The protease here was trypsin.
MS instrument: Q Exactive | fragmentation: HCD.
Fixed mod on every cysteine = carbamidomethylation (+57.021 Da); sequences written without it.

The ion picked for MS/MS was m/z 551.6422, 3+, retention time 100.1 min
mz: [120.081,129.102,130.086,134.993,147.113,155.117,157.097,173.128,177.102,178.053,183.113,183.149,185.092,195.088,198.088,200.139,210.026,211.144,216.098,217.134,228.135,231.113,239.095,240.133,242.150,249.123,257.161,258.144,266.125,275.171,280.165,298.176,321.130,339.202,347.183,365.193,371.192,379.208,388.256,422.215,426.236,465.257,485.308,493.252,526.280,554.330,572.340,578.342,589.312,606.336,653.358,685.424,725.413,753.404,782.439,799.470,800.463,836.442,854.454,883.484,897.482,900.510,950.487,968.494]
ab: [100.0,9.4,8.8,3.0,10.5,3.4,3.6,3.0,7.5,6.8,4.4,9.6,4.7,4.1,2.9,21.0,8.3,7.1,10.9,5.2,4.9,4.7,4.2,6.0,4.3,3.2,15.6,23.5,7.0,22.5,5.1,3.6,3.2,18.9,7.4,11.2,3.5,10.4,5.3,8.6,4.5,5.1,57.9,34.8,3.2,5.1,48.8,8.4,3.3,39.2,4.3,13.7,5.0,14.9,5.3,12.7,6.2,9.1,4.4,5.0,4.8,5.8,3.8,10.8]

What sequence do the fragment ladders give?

The precursor sits at m/z 551.6422 with charge 3+, so the neutral mass is 1651.905 Da.

Start at 19.018 (water plus a proton) and follow the y series from the C-terminus:
y1 147.113: +128.095 = K
y2 275.171: +128.058 = Q
y3 388.256: +113.085 = L/I
y4 485.308: +97.052 = P
y5 572.340: +87.032 = S
y6 685.424: +113.084 = L/I
y7 799.470: +114.046 = N
y8 900.510: +101.040 = T
Taking the last y ion from MH+ leaves 752.40 = residues left unassigned

Beginning at a proton (1.007), read the b ions from the N-terminus:
b2 228.135: +227.128 = a gap that may be A + R, or L/I + N, or Q + V (this step gives no order)
b3 365.193: +137.058 = H
b4 422.215: +57.022 = G
b5 493.252: +71.037 = A
b6 606.336: +113.084 = L/I
b7 753.404: +147.068 = F
b8 854.454: +101.050 = T
b9 968.494: +114.040 = N

Result: <227.128>HGALFTNLSPLQK, incomplete where a mass is shown. Any L could be I.

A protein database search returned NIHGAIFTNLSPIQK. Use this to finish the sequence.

NI weighs 227.127, for the gap of 227.128.
The whole peptide comes to 1651.905 Da, against 1651.905 measured.

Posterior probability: 99%
Ions assigned: imm(F) 120.081, y1-H2O 129.102, y1-NH3 130.086, y1 147.113, internal SP-CO 157.097, internal PI-CO 183.149, internal SP 185.092, internal HG 195.088, internal TN-H2O 198.088, a2 200.139, internal PI 211.144, internal TN 216.098, b2 228.135, internal FT-H2O 231.113, internal IQ 242.150, internal FT 249.123, y2-H2O 257.161, y2-NH3 258.144, internal HGA 266.125, y2 275.171, internal LSP-H2O 280.165, internal LSP 298.176, internal PIQ 339.202, b3-H2O 347.183, b3 365.193, internal IHGA 379.208, y3 388.256, b4 422.215, internal SPIQ 426.236, a5 465.257, y4 485.308, b5 493.252, y5-H2O 554.330, y5 572.340, a6 578.342, b6-NH3 589.312, b6 606.336, y6 685.424, a7 725.413, b7 753.404, y7-NH3 782.439, y7 799.470, b8-H2O 836.442, b8 854.454, y8-NH3 883.484, y8 900.510, b9-H2O 950.487, b9 968.494